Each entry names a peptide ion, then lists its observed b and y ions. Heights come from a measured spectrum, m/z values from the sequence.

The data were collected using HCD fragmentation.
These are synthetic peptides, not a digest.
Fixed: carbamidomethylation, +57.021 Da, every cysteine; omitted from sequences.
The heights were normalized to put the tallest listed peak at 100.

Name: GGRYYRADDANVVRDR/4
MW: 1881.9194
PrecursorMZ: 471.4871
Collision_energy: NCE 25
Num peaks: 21
175.119 40 y1+
290.146 5 y2+
377.193 16 b6++
379.717 3 y6++
412.712 5 b7++
413.855 4 b11+++
415.236 83 y7++
429.557 4 y11+++
446.247 3 y3+
470.225 47 b8++
472.749 52 y8++
483.911 15 y12+++
527.739 88 b9++
530.263 20 y9++
531.934 8 b14+++
538.266 34 y13+++
563.257 19 b10++
565.781 30 y10++
570.276 100 b15+++
620.279 46 b11++
669.813 17 b12++

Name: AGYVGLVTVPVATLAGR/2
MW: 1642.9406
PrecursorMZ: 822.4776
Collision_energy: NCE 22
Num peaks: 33
175.119 1 y1+
232.140 2 y2+
292.129 18 b3+
303.178 3 y3+
391.198 17 b4+
392.737 1 y8++
416.262 2 y4+
448.219 12 b5+
517.309 3 y5+
542.330 1 y11++
561.303 49 b6+
588.346 3 y6+
598.872 1 y12++
627.382 1 y13++
660.372 46 b7+
676.917 5 y14++
687.415 1 y7+
758.448 2 y15++
761.419 15 b8+
784.468 100 y8+
786.959 1 y16++
860.488 12 b9+
883.536 22 y9+
957.540 1 b10+
984.584 62 y10+
1056.609 1 b11+
1083.652 33 y11+
1127.646 1 b12+
1196.736 6 y12+
1228.694 1 b13+
1253.758 20 y13+
1352.826 1 y14+
1412.815 1 b15+

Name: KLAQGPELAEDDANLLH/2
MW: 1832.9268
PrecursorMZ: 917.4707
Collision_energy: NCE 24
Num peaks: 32
156.077 100 y1+
242.186 3 b2+
269.161 36 y2+
313.223 8 b3+
382.245 7 y3+
441.282 11 b4+
496.288 4 y4+
498.303 8 b5+
567.325 18 y5+
634.312 6 b12++
669.830 8 b13++
682.352 14 y6+
697.333 8 y13++
724.399 9 b7+
726.852 22 b14++
761.363 4 y14++
783.394 30 b15++
796.881 9 y15++
797.379 11 y7+
837.483 15 b8+
839.936 7 b16++
853.423 9 y16++
926.421 8 y8+
997.458 13 y9+
1037.563 4 b10+
1110.543 4 y10+
1152.589 8 b11+
1267.616 5 b12+
1336.638 7 y12+
1393.659 11 y13+
1565.781 8 b15+
1678.865 11 b16+

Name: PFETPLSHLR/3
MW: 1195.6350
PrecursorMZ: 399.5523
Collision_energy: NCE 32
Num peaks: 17
175.119 34 y1+
213.135 12 y3++
245.128 21 b2+
256.651 8 y4++
288.203 21 y2+
313.193 2 y5++
361.719 40 y6++
374.171 15 b3+
412.243 11 y7++
425.262 25 y3+
475.219 39 b4+
512.294 100 y4+
572.271 6 b5+
625.378 35 y5+
722.431 73 y6+
823.478 18 y7+
952.521 6 y8+

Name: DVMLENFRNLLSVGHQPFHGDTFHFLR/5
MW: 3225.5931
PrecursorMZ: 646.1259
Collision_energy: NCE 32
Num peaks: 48
175.119 13 y1+
215.103 100 b2+
218.139 8 y3++
286.669 12 y4++
288.203 5 y2+
346.143 26 b3+
360.203 3 y5++
377.189 1 y9+++
410.727 10 y6++
435.271 13 y3+
458.563 2 y11+++
459.227 4 b4+
468.240 1 y7++
496.751 13 y8++
501.249 3 y12+++
546.936 15 y13+++
560.266 3 b9++
565.281 23 y9++
565.943 14 y14+++
572.330 16 y4+
598.966 9 y15+++
616.808 2 b10++
627.976 25 y16+++
638.815 4 y10++
651.000 2 b17+++
665.671 10 y17+++
687.341 47 y11++
703.366 2 y18+++
716.866 11 b12++
719.399 7 y5+
751.370 6 y12++
793.414 2 y20+++
819.900 9 y13++
842.436 2 y21+++
848.411 24 y14++
880.451 8 y22+++
897.945 7 y15++
923.465 23 y23+++
927.470 2 b16++
935.473 4 y7+
941.461 31 y16++
961.160 9 y24+++
992.495 17 y8+
998.003 5 y17++
1119.525 2 b9+
1129.554 4 y9+
1276.622 1 y10+
1373.675 14 y11+

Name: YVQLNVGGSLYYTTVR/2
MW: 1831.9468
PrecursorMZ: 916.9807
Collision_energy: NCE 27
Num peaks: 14
175.119 10 y1+
263.139 14 b2+
391.198 37 b3+
504.282 13 b4+
618.325 8 b5+
639.346 14 y5+
717.393 11 b6+
802.409 11 y6+
1002.525 9 y8+
1059.547 7 y9+
1116.568 100 y10+
1215.637 35 y11+
1329.680 55 y12+
1442.764 22 y13+